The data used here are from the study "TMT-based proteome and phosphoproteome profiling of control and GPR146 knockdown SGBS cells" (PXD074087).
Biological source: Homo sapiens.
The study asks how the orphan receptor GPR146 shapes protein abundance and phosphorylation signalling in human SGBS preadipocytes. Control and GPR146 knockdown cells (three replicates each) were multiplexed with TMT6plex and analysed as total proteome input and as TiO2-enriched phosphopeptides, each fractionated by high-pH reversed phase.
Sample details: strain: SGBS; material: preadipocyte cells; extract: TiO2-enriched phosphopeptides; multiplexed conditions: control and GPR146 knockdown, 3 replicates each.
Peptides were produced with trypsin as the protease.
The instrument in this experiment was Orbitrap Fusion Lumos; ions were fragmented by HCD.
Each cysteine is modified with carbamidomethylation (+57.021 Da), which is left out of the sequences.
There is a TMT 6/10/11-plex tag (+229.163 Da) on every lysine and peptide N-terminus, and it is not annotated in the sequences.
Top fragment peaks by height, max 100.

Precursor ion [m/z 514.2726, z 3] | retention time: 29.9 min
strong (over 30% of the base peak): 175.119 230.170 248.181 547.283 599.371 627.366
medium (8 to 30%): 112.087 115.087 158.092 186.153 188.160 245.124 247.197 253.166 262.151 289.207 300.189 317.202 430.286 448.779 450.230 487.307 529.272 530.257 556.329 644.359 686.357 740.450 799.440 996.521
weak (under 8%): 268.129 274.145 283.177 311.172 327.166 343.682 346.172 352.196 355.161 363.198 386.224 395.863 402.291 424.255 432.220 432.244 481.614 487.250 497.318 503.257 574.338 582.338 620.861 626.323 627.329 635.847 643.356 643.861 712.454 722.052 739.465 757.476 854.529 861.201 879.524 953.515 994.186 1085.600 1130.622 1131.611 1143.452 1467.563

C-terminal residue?
Arginine (R).

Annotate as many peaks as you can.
{"175.119": "y1", "262.151": "y2", "363.198": "y3", "450.230": "y4", "547.283": "y5", "274.145": "y5^2+", "352.196": "y6^2+", "317.202": "b1", "430.286": "b2", "487.307": "b3", "158.092": "y1-17", "245.124": "y2-17", "346.172": "y3-17", "432.220": "y4-18", "529.272": "y5-18", "530.257": "y5-17", "686.357": "y6-17", "343.682": "y6-17^2+", "799.440": "y7-17", "556.329": "b4-98", "627.366": "b5-98", "740.450": "b6-98", "448.779": "b7-98^2+", "289.207": "a1", "402.291": "a2", "481.614": "prec-98^3+", "112.087": "imm. R-17", "230.170": "cleaved tag"}

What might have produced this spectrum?
SLGS[Phospho]ALRPSTSR - 0.99

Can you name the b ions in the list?
b1, b2 and b3.